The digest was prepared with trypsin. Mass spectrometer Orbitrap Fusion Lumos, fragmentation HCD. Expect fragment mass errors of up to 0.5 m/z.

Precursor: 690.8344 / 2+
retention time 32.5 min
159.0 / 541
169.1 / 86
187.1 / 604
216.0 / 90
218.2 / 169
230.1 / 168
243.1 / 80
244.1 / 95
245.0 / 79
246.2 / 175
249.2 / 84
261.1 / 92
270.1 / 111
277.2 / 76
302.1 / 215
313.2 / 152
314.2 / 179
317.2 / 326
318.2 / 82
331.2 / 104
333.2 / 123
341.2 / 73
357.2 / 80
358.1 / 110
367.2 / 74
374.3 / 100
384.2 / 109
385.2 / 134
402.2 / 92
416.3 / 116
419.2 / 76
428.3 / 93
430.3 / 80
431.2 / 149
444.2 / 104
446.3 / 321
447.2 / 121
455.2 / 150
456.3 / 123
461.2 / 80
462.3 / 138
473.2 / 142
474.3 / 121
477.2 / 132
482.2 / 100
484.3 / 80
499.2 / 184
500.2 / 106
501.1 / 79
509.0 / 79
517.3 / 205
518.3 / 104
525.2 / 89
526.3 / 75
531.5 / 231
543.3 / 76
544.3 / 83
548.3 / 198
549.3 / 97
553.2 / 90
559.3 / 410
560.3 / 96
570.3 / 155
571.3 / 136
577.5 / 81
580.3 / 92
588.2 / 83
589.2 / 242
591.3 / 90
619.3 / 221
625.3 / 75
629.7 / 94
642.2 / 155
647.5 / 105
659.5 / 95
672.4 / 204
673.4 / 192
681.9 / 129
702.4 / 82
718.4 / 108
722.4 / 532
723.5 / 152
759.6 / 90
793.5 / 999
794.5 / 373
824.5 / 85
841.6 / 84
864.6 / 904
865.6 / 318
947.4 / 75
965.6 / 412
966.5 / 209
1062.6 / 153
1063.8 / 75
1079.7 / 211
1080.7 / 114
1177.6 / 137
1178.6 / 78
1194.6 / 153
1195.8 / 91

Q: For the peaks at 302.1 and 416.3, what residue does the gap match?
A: The gap is 114.2, which matches asparagine (N), residue mass 114.0.

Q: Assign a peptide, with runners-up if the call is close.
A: DADNTAAYLEAVK (confidence 99%)

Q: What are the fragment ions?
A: 159.0 [a2], 169.1 [b2-H2O], 187.1 [b2], 246.2 [y2], 302.1 [b3], 317.2 [y3], 416.3 [b4], 428.3 [y4-H2O], 446.3 [y4], 447.2 [y4 isotope], 499.2 [b5-H2O], 517.3 [b5], 559.3 [y5], 560.3 [y5 isotope], 570.3 [b6-H2O], 588.2 [b6], 681.9 [precursor-H2O²⁺], 722.4 [y6], 723.5 [y6 isotope], 793.5 [y7], 794.5 [y7 isotope], 864.6 [y8], 865.6 [y8 isotope], 947.4 [y9-H2O], 965.6 [y9], 966.5 [y9 isotope], 1062.6 [y10-NH3], 1063.8 [y10-NH3 isotope], 1079.7 [y10], 1080.7 [y10 isotope], 1177.6 [y11-NH3], 1178.6 [y11-NH3 isotope], 1194.6 [y11], 1195.8 [y11 isotope]

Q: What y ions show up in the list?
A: y2, y3, y4, y5, y6, y7, y8, y9, y10 and y11.

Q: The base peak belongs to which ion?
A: You are looking at y7 at m/z 793.5, which corresponds to the last 7 residues (AYLEAVK), charge 1+.